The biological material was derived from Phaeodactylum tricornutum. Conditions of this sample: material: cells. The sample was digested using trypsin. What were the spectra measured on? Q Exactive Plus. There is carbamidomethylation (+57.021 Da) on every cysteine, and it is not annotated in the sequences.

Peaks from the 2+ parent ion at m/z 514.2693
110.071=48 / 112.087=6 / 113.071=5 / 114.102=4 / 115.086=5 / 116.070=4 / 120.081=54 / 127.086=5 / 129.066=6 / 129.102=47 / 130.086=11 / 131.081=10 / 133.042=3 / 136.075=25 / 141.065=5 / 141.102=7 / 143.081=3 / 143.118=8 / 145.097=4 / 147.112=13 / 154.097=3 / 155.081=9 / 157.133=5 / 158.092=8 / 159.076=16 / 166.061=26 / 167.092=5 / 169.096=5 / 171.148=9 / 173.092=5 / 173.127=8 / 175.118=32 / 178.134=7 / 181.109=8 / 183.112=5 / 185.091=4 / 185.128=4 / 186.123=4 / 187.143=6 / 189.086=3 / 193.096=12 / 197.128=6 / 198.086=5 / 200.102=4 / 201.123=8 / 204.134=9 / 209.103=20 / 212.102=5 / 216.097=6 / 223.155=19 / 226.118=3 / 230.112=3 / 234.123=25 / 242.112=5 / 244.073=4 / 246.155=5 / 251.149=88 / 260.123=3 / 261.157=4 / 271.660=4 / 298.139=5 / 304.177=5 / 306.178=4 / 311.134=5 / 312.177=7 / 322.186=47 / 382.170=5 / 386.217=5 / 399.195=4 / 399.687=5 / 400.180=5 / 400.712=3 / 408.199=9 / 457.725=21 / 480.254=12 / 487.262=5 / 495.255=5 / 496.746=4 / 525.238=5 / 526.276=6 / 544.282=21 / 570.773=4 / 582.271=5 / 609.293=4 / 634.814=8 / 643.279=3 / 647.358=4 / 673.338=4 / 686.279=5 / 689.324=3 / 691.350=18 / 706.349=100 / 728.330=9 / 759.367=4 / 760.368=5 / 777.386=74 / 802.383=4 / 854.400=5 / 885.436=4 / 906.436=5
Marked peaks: {"y_1 +R": 175.118, "y_4 +ASF": 480.254, "y_5 +E": 609.293, "y_7 +AP": 777.386, "y_8(2+) +H": 457.725, "b_2 +LH": 251.149, "b_3 +A": 322.186, "b_7": 706.349, "y_1-17": 158.092, "y_6-17": 689.324, "b_3-18": 304.177, "a_2": 223.155, "internal-AS-28": 131.081, "internal-AS-18": 141.065, "internal-AP-28": 141.102, "internal-AS": 159.076, "internal-AP": 169.096, "internal-HA-28": 181.109, "internal-HA": 209.103, "internal-APE": 298.139, "H immonium": 110.071, "R-17 immonium": 112.087, "F immonium": 120.081}
Peptide matches:
1. LHAPEASFR	confident
Mods: none
Theoretical neutral mass: 1026.5247 Da
Matched intensity: 52%
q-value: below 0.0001
Species: Phaeodactylum tricornutum
Stretches of unproven order: A6-S7